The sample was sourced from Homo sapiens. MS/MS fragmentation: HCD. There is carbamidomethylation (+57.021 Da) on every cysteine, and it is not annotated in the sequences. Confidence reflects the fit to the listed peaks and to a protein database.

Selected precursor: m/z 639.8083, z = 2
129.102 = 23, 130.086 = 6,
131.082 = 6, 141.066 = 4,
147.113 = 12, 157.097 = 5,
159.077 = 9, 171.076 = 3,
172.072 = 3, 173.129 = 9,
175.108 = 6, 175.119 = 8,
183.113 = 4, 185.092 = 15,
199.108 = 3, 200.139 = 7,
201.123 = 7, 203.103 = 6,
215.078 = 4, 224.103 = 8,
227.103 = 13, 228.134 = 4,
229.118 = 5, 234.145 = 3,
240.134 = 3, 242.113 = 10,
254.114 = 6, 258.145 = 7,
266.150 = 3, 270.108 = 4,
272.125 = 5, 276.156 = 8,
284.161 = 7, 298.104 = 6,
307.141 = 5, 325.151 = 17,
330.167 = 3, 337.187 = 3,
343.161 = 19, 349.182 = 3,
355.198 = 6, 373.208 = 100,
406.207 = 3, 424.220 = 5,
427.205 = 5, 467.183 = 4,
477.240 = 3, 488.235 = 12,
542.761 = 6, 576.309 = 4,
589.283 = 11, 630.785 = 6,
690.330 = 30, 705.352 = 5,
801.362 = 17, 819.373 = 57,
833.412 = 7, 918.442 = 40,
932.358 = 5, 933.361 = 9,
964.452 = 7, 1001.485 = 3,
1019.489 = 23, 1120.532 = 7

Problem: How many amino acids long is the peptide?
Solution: The peptide is 12 residues long.

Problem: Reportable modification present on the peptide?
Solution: None.

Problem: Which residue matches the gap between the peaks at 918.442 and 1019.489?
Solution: Peak-to-peak difference 101.047; matches threonine (T), residue mass 101.048.

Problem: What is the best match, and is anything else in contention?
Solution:
  ASTTVETTDPEK [near certain, 99%]

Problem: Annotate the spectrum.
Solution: 373.21 is y3+, 819.37 is y7+, 918.44 is y8+, 690.33 is b7+, 1019.49 is y9+, 129.10 is y1-H2O+, 343.16 is b4-H2O+, 801.36 is y7-H2O+, 185.09 is internal TT-H2O, 227.10 is internal PE, 147.11 is y1+, 488.24 is y4+, 589.28 is b6+, 242.11 is b3-H2O+, 173.13 is internal TV-CO, 159.08 is b2+, 276.16 is y2+, 1120.53 is y10+, 201.12 is internal TV, 258.15 is y2-H2O+, 355.20 is y3-H2O+, 130.09 is y1-NH3+, 203.10 is internal TT, 131.08 is a2+, 175.11 is internal TT-CO, 229.12 is internal VE, 183.11 is internal TV-H2O, 141.07 is b2-H2O+, 330.17 is internal TVE, 1001.49 is y9-H2O+, 199.11 is internal PE-CO